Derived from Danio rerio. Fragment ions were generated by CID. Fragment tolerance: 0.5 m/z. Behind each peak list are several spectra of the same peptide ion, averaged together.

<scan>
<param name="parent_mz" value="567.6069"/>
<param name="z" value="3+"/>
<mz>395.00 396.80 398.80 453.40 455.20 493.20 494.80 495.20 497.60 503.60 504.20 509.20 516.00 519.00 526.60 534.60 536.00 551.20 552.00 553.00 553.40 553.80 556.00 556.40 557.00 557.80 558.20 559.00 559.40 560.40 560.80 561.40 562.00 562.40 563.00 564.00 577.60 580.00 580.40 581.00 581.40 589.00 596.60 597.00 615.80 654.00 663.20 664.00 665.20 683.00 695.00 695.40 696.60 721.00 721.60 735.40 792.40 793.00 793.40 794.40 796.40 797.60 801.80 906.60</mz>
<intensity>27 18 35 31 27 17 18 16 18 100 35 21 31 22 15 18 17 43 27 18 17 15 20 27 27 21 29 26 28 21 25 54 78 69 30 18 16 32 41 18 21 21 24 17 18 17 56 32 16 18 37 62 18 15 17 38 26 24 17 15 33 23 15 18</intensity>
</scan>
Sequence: C[Carbamidomethyl]AYGVLQITDANYGR, 99%
Monoisotopic mass: 1699.7988 Da
Matched intensity: 32%
Cleavages seen: 6 of 14
Stretches of unproven order: C1-V5, L6-Q7, N12-R15
Ions assigned:
ion	m/z
b9^2+	503.60
y6	695.40
b10^2+	561.40
b5	551.20
y5	580.40
y13^2+ or b13^2+	735.40
y7^2+	398.80
y7	796.40
b8^2+	453.40
y8^2+	455.20
y3 or b3	395.00
y4	509.20
y6 iso1	696.60
b7^2+	396.80
y12^2+ or b12^2+	654.00